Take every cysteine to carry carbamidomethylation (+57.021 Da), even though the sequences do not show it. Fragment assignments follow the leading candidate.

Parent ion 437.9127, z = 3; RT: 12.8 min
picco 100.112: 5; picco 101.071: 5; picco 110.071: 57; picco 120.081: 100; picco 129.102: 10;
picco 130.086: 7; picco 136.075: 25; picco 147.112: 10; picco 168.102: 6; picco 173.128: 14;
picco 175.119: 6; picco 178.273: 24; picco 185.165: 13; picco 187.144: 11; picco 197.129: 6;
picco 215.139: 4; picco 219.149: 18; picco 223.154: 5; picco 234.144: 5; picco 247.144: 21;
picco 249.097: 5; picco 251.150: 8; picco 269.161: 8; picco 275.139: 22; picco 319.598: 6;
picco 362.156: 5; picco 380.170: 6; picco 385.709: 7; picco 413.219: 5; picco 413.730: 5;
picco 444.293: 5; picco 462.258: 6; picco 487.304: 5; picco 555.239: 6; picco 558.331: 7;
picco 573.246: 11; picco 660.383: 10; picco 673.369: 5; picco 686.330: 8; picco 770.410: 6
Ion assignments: {"129.10": "y1-H2O", "130.09": "y1-NH3", "147.11": "y1", "185.17": "a2", "385.71": "y7(2+)", "487.30": "y4", "558.33": "y5", "673.37": "y6", "770.41": "y7"}
Top candidate: LVLTDPDAPSRK
Probability correct: 90%
Intensity explained: 14% | Bond coverage: 5 of 11 | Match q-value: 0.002 | Protein match: Phosphatidylethanolamine-binding protein 1 (PEBP1, P30086) | Protein positions: 66-77 | Observed mass: 1310.716 Da | Specificity: one end was not made by the enzyme | Residues the ladder does not order: L1-D5, P9-R11

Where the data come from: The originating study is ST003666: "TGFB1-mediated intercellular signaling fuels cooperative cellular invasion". In terms of species, the sample is from Homo sapiens. Experimental condition: material: conditioned medium; strain: leader subpopulation. Digestion: trypsin. The spectra come from Thermo Orbitrap Fusion Lumos Tribrid, and fragmentation was by HCD.